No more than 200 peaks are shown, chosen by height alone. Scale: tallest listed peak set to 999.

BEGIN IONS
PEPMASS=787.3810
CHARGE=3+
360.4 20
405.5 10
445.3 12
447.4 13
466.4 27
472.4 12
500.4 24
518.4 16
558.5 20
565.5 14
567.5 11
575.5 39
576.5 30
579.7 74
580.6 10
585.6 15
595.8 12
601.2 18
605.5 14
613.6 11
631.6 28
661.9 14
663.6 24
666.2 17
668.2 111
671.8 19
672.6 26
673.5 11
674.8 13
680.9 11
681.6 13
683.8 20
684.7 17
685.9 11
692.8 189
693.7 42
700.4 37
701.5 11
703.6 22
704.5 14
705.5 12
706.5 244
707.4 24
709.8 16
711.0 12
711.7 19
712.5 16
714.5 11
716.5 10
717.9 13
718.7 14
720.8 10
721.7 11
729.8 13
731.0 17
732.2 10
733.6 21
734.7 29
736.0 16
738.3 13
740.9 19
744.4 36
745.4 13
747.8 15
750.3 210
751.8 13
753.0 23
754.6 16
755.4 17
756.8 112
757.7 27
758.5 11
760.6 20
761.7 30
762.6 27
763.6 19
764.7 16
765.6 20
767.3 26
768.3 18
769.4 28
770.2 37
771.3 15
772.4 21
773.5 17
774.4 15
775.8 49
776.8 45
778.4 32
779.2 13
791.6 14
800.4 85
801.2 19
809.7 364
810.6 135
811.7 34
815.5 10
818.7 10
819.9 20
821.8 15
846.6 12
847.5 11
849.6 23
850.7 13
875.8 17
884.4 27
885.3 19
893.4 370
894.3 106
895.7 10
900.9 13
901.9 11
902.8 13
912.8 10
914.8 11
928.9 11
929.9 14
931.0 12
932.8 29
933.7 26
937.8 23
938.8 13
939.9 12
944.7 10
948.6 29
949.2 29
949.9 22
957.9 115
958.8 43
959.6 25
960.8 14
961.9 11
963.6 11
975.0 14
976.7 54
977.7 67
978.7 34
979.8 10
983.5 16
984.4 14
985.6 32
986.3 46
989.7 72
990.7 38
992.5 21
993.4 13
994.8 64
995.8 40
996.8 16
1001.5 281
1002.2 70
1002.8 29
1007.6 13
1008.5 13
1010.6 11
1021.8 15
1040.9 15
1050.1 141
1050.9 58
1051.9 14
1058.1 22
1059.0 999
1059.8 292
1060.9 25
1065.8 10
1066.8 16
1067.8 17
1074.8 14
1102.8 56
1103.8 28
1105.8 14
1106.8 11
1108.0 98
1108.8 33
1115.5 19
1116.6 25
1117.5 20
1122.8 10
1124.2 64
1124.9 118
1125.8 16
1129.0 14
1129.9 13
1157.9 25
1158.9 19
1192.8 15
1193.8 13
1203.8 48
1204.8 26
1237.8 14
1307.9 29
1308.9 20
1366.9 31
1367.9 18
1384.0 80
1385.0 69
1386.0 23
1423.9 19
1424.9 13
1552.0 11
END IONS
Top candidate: LMDSEWSKPEYGKPFVFGDK [99%]
Modifications: none | Formula: C110H158N24O32S | Precursor mass error: +0.7 ppm | Share of listed intensity explained: 32% | Bonds covered: 12 of 19 | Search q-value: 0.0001 | Residues the ladder does not order: L1-M2, P9-E10, P14-V16, F17-K20
Identified fragments:
  893.4 y_15 2+
  809.7 y_7
  1001.5 y_17 2+
  706.5 y_18 3+
  692.8 y_12 2+
  810.6 y_7 iso1
  957.9 y_16 2+
  756.8 y_13 2+
  800.4 y_14 2+
  1384.0 y_12
  579.7 y_10 2+
  1385.0 y_12 iso1
  994.8 y_9
  976.7 y_9-H2O
  1203.8 b_10
  995.8 y_9 iso1
  466.4 y_4
  1204.8 b_10 iso1
  1157.9 y_10
  849.6 b_7
  937.8 y_8
  558.5 b_5-H2O
  360.4 b_3
  1158.9 y_10 iso1
  938.8 y_8 iso1
  850.7 b_7 iso1

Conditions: The sample was obtained from Selaginella moellendorffii. Conditions of this sample: run type: fraction series; material: green tissue; extract: native protein extract, size exclusion chromatography; fraction: SEC fraction 26. Cleavage enzyme: trypsin. Acquired on Orbitrap Fusion Lumos. Fragments were measured at unit resolution, so match them within 0.5 m/z.